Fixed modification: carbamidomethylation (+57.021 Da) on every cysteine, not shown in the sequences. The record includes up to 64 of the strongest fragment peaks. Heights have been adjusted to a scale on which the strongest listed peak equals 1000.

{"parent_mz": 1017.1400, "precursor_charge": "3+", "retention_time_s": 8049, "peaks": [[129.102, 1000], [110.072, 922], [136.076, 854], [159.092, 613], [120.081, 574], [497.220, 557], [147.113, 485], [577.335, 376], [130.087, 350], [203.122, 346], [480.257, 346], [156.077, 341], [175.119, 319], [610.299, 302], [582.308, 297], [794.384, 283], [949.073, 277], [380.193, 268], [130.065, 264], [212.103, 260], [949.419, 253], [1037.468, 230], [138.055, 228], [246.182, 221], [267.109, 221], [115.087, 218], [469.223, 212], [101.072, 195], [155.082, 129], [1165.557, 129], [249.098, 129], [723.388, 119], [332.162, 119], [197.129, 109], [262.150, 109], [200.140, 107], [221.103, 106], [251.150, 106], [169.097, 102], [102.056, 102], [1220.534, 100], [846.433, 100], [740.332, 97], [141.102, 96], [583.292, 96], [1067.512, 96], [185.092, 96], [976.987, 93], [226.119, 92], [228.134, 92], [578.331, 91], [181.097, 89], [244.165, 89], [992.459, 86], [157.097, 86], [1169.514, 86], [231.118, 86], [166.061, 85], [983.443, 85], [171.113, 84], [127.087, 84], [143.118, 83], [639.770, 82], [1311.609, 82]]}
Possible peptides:
#1 MVEHILNTEENWNSWKNEGCPSFVK as its M+1 isotope, probability 85%
#2 another sequence or form, probability 15%
Chemical formula: C134H198N36O42S2; Calculated mass: 3047.3906 Da; From protein: THO complex subunit 1 (THOC1, Q96FV9); Residues: 377-401; Order taken from the database: M1-V2, E3-H4, N7-E9, E10-W15, N17-E18, G19-C20, P21-S22
Fragment ions: 102.056 immonium E, 110.072 immonium H, 120.081 immonium F, 129.102 y1-H2O+, 130.087 y1-NH3+, 147.113 y1+, 157.097 internal-PS-CO, 159.092 immonium W, 185.092 internal-PS, 197.129 y3++, 200.140 internal-LN-CO, 203.122 a2+, 228.134 internal-LN, 231.118 b2+, 246.182 y2+, 249.098 internal-EH-H2O, 251.150 internal-HI, 267.109 internal-EH, 332.162 a3+, 380.193 internal-EHI, 469.223 a4+, 497.220 b4+, 577.335 y5+, 582.308 a5+, 583.292 y10++, 610.299 b5+, 723.388 b6+, 740.332 b12-NH3++, 794.384 y7+, 1037.468 y9+, 1067.512 b9+, 1165.557 y10+

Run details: Sample organism: Homo sapiens. Sample conditions: material: peripheral blood mononuclear cells; treatment: inflammatory stimulation; extract: nuclear proteins; method: Q Exactive LC-MS/MS. The peptides result from digestion with trypsin. Fragmentation: HCD.